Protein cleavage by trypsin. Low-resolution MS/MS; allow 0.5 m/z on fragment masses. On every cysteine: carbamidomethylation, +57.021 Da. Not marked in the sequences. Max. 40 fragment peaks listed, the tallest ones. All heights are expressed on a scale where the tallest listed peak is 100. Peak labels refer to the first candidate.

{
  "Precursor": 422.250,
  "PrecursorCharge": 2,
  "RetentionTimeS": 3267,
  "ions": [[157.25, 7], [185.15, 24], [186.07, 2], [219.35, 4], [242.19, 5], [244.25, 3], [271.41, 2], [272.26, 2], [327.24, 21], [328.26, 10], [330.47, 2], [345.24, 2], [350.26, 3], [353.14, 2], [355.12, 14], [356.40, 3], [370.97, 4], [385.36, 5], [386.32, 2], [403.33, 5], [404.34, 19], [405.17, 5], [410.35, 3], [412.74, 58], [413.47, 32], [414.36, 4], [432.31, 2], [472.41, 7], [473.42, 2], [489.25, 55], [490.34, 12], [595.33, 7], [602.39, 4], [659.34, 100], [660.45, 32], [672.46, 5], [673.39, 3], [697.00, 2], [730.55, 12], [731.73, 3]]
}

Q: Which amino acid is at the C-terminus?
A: K (lysine).

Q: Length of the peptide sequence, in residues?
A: The peptide is 9 residues long.

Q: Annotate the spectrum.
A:
157.25  a2
185.15  b2
413.47  precursor-H2O++
659.34  y7
660.45  y7 M+1
730.55  y8
731.73  y8 M+1

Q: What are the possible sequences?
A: LASVSAAPK (very strong)

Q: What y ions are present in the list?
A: y7 and y8.